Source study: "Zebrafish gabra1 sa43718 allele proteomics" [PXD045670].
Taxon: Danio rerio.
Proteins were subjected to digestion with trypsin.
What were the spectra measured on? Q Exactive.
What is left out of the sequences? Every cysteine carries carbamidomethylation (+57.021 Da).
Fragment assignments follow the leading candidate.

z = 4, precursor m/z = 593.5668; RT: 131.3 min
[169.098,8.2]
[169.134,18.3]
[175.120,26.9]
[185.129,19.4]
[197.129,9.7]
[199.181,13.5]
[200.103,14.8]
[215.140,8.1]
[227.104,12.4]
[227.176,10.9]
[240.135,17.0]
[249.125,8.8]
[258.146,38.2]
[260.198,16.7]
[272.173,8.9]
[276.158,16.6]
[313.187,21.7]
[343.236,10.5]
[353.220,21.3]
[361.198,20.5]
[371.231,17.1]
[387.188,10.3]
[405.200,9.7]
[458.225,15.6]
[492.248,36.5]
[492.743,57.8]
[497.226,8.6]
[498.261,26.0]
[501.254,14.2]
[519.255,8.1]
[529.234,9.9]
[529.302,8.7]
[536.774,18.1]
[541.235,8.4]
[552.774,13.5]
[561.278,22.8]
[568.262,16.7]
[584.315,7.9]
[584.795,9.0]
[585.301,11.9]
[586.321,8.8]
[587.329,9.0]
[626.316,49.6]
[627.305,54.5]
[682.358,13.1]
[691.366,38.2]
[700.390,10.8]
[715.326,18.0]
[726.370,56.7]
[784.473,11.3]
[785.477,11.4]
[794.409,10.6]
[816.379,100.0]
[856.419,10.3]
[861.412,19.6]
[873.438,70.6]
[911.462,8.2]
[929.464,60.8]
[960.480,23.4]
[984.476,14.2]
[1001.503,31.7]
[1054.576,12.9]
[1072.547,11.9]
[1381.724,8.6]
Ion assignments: 260.198 [y2 +LK], 700.390 [y6], 1054.576 [y9 +PKE], 1381.724 [y12 +PET], 691.366 [y12(2+)], 258.146 [b2 +KE], 387.188 [b3 +E], 458.225 [b4 +A], 626.316 [b6 +PA], 794.409 [b8 +PA], 682.358 [y12-H2O(2+)], 240.135 [b2-H2O]
Best match: KEEAPAPAPVPETPKEPEVDLK
ID confidence: highly likely
PTMs: none; Molecular formula: C106H171N25O36; Monoisotopic mass: 2370.2319 Da; Mass error: +2.6 ppm; Matched intensity: 18%; Organism: Danio rerio
Probably co-isolated: LAQFVEHWR, 2+, precursor 593.31. Ions: 175.120 [y1], 185.129 [b2], 313.187 [b3], 361.198 [y2], 498.261 [y3], 627.305 [y4], 726.370 [y5], 873.438 [y6], 1001.503 [y7]